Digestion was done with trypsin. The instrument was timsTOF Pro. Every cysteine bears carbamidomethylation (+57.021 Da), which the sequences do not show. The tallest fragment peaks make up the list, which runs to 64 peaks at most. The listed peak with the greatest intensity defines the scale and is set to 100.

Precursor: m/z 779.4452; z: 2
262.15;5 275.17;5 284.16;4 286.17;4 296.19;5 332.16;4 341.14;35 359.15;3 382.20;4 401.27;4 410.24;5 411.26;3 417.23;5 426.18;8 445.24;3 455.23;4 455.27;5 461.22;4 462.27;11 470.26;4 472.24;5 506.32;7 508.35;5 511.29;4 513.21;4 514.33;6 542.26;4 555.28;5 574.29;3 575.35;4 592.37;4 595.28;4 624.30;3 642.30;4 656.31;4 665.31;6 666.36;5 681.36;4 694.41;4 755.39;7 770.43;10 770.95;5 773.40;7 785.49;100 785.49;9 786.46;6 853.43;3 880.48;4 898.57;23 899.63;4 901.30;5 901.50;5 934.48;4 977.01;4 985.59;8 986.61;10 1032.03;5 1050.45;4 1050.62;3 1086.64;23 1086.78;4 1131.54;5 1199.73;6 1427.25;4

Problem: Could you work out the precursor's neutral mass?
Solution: Computed: 1556.876 Da. Method: (m/z − 1.00728) × 2.

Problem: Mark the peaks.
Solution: 262.15 -> y2 +SR | 462.27 -> y4 +SL | 575.35 -> y5 +I | 785.49 -> y7 +PL | 898.57 -> y8 +L | 985.59 -> y9 +S | 1086.64 -> y10 +T | 1199.73 -> y11 +L | 359.15 -> b4 | 472.24 -> b5 +L | 773.40 -> b8 +TSL | 445.24 -> y4-NH3 | 341.14 -> b4-H2O | 555.28 -> b6-H2O | 642.30 -> b7-H2O | 755.39 -> b8-H2O | 770.43 -> prec-H2O++ | 770.95 -> prec-NH3++ | 411.26 -> int SLPL

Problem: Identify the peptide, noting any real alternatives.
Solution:
* DGSVLTSLPLISLSR: near certain, 99%

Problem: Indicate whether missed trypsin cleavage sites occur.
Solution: The peptide contains none.

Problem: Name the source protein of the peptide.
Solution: Renin receptor (LOC113040216, A0A6P6J4B1, Carassius auratus), residues 165 to 179 (shared; other genes: 26).

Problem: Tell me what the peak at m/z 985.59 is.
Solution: At m/z 985.59: y9, corresponding to the last 9 residues (SLPLISLSR), charge 1+.

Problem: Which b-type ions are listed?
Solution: b4, b5 and b8.